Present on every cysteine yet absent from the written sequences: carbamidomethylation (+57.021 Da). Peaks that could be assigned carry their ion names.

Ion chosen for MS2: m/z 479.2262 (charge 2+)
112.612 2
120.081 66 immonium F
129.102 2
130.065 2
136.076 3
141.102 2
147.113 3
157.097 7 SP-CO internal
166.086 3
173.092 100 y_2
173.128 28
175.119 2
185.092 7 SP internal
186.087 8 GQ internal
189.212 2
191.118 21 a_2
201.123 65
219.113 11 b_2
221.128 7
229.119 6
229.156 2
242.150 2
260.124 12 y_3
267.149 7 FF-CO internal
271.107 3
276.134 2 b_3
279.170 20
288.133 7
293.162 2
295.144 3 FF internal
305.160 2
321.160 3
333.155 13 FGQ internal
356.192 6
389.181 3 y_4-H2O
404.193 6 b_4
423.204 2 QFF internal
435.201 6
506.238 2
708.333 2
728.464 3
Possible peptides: {"AFGQFFSPG": "98%"}
Modifications: none | Elemental formula: C47H60N10O12 | Monoisotopic mass: 956.4392 Da | Mass error: -1.4 ppm | Explained intensity: 59% | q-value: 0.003 | Protein: Mucin-5B (MUC5B, Q9HC84) | Residues: 4947-4955 | Observed mass: 956.438 Da | Termini: one end was not made by the enzyme | Order not shown by the fragments: A1-F2, P8-G9

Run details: This one is from Homo sapiens. Experimental condition: material: sputum. Proteolytic enzyme: trypsin. Note that the instrument was Q Exactive HF.